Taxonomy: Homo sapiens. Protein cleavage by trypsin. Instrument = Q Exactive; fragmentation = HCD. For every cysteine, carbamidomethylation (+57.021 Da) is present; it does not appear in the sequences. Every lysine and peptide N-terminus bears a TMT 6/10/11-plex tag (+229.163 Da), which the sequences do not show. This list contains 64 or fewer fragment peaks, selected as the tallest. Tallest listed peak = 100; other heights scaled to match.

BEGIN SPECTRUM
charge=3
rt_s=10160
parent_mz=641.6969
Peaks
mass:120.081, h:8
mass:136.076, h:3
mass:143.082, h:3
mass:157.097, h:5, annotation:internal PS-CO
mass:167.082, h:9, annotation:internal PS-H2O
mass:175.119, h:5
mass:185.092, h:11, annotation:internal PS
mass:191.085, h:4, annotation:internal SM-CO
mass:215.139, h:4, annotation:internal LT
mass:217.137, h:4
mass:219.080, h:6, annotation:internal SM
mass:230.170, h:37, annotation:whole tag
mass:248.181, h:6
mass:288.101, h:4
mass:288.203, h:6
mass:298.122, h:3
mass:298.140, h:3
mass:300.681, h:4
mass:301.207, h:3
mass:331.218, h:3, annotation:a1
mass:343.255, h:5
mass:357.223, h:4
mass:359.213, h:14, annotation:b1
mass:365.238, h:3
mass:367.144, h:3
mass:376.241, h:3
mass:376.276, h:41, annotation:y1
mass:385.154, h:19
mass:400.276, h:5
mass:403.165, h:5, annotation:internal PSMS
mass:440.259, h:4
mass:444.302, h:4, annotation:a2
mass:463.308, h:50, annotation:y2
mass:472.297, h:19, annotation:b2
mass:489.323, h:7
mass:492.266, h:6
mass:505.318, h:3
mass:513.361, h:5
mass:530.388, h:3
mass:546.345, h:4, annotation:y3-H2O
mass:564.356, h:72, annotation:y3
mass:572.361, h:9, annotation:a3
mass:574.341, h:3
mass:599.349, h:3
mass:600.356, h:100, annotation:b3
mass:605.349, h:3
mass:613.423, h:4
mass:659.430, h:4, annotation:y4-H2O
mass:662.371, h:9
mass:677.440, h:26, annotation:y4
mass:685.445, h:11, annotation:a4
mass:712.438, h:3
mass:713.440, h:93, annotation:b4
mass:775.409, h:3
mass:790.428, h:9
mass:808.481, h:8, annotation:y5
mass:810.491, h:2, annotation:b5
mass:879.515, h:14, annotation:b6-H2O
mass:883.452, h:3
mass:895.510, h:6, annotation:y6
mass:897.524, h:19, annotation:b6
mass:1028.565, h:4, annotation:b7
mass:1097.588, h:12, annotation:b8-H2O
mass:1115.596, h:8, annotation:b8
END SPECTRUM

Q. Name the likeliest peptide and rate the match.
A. ELQLPSMSMLTSK, probability 0.99

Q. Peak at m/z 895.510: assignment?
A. m/z 895.510 represents y6, namely the last 6 residues (SMLTSK), charge 1+.